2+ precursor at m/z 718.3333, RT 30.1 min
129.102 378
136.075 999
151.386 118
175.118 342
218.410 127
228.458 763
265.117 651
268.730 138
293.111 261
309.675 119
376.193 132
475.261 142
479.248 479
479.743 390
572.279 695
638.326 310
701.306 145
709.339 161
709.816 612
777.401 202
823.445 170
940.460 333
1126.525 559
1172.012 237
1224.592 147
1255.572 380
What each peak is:
175.12	y1
376.19	y3
475.26	y4
638.33	y5
479.25	y7 2+
572.28	y9 2+
293.11	b2
777.40	y6-NH3
940.46	y7-NH3
1126.53	y9-NH3
1255.57	y10-NH3
265.12	a2
709.82	parent-NH3 2+
136.08	immonium Y
Best candidate: YEGEYRYVNSR
Conf.: 0.99
Lower-ranked matches: none found
Elemental formula: C63H90N18O21 | Calculated monoisotopic mass: 1434.6528 Da | Precursor error: -0.5 ppm | Share of listed intensity explained: 68% | Cleavages seen: 6 of 10 | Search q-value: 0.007 | Protein match: ATP-binding cassette sub-family D member 3 (ABCD3, P28288) | Measured neutral mass: 1434.652 Da | Residues the ladder does not order: Y1-E2, G3-E4, Y5-R6, N9-S10

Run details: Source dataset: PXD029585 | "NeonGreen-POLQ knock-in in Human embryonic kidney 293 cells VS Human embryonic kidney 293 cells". The sample was obtained from Homo sapiens. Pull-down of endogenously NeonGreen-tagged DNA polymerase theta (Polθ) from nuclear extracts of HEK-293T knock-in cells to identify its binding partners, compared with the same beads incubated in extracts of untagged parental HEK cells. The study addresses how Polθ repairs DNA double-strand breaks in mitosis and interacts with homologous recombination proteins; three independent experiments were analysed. The sample: strain: HEK-293T; material: nuclear extract; extract: mNeonGreen-Trap immunoprecipitation. Enzyme used for proteolysis: trypsin. Spectra from Orbitrap Exploris 480, fragmentation method HCD.